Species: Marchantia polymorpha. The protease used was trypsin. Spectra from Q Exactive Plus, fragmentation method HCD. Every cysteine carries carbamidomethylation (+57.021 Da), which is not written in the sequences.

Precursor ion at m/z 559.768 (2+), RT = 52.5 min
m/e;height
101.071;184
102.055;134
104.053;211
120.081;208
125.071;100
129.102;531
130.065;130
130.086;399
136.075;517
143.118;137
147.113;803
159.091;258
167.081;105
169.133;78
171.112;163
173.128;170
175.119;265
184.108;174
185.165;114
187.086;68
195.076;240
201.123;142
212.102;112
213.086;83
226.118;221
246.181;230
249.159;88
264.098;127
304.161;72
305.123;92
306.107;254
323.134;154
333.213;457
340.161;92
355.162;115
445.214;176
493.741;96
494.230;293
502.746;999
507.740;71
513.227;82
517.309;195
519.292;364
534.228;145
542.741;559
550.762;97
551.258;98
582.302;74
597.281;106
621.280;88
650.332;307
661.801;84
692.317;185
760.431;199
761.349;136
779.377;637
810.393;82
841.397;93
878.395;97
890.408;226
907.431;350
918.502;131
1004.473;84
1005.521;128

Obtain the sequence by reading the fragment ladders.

For the precursor at m/z 559.768 in charge state 2+, the neutral mass is 1117.521 Da.

y series, read from the C-terminus, beginning at water plus a proton (19.018):
y1 147.113: +128.095 = K
y2 246.181: +99.068 = V
y3 333.213: +87.032 = S
y4 519.292: +186.079 = W
y5 650.332: +131.040 = M
y6 779.377: +129.045 = E
y7 907.431: +128.054 = Q
What is left from the last y ion to MH+: 211.10 = a gap, perhaps N + P

b series from the N-terminal end, starting value H+ (1.007):
b2 212.102: +211.095 = a gap, perhaps N + P
b3 340.161: +128.059 = Q

Reading, N- to C-terminus: <gap 211.095>QEMWSVK (unresolved stretches are given as masses).

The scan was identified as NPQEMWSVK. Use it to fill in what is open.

211.095 = NP (calculated 211.096)
Peptide mass: 1117.523 Da (calculated).

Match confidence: 99%
Peaks accounted for: [(147.113, "y1"), (246.181, "y2"), (333.213, "y3"), (519.292, "y4"), (650.332, "y5"), (779.377, "y6"), (907.431, "y7"), (502.746, "y8++"), (212.102, "b2"), (340.161, "b3"), (129.102, "y1-H2O"), (130.086, "y1-NH3"), (890.408, "y7-NH3"), (445.214, "y7-H2O++"), (493.741, "y8-H2O++"), (494.230, "y8-NH3++"), (195.076, "b2-NH3"), (323.134, "b3-NH3"), (184.108, "a2"), (550.762, "p-H2O++"), (551.258, "p-NH3++"), (226.118, "internal PQ"), (355.162, "internal PQE"), (101.071, "Imm-Q"), (102.055, "Imm-E"), (104.053, "Imm-M"), (159.091, "Imm-W")]